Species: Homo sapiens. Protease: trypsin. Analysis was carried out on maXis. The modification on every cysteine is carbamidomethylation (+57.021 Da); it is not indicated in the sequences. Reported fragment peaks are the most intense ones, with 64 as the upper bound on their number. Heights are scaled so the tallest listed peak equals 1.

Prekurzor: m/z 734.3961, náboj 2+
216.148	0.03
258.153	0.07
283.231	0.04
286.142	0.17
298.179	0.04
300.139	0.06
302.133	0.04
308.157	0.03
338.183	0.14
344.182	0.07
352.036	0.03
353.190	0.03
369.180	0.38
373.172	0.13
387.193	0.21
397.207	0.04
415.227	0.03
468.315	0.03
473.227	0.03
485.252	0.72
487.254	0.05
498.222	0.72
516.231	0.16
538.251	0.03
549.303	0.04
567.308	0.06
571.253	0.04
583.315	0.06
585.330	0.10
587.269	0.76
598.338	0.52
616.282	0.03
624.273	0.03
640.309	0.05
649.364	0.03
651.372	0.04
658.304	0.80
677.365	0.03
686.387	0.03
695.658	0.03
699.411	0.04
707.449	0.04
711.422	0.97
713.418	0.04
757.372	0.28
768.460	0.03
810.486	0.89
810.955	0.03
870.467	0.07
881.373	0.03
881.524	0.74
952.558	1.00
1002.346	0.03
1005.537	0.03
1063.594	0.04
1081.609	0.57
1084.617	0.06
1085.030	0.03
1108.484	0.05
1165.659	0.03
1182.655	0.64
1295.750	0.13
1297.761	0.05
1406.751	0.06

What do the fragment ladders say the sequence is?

The 2+ precursor ion, m/z 734.3961, has neutral mass 1466.778 Da.

The y ions, taken from the C-terminus, build up from water plus a proton (19.018):
y2 338.183: +319.165 = a gap (could be R + Y, in either order)
y3 485.252: +147.069 = F
y4 598.338: +113.086 = L/I
y5 711.422: +113.084 = L/I
y6 810.486: +99.064 = V
y7 881.524: +71.038 = A
y8 952.558: +71.034 = A
y9 1081.609: +129.051 = E
y10 1182.655: +101.046 = T
y11 1295.750: +113.095 = L/I
Subtract the last y ion from the whole peptide (MH+): 172.03 = a gap (could be D + G, in either order)

The b ladder begins at 1.007 (a proton) and is read from the N-terminus:
b2 286.142: +285.135 = a gap (could be E + R, or V + W, in either order)
b3 387.193: +101.051 = T
b4 516.231: +129.038 = E
b5 587.269: +71.038 = A
b6 658.304: +71.035 = A
b7 757.372: +99.068 = V
b8 870.467: +113.095 = L/I

Sequence with mass gaps: <172.03>LTEAAVLLF<319.165>. Any L could be I.

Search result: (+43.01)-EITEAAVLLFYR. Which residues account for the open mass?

172.03 Da is (+43.01)-E, whose residues add up to 172.048.
319.165 Da is YR, whose residues add up to 319.164.
Whole peptide: calculated 1466.777 Da, measured 1466.778.

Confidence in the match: high
Annotated peaks:
mz,ion
286.142,b2
302.133,internal-TEA
338.183,y2
344.182,internal-ITE
369.180,b3-18
373.172,internal-TEAA
387.193,b3
485.252,y3
498.222,b4-18
516.231,b4
583.315,y10-17^2
587.269,b5
598.338,y4
658.304,b6
711.422,y5
757.372,b7
810.486,y6
870.467,b8
881.524,y7
952.558,y8
1063.594,y9-18
1081.609,y9
1182.655,y10
1295.750,y11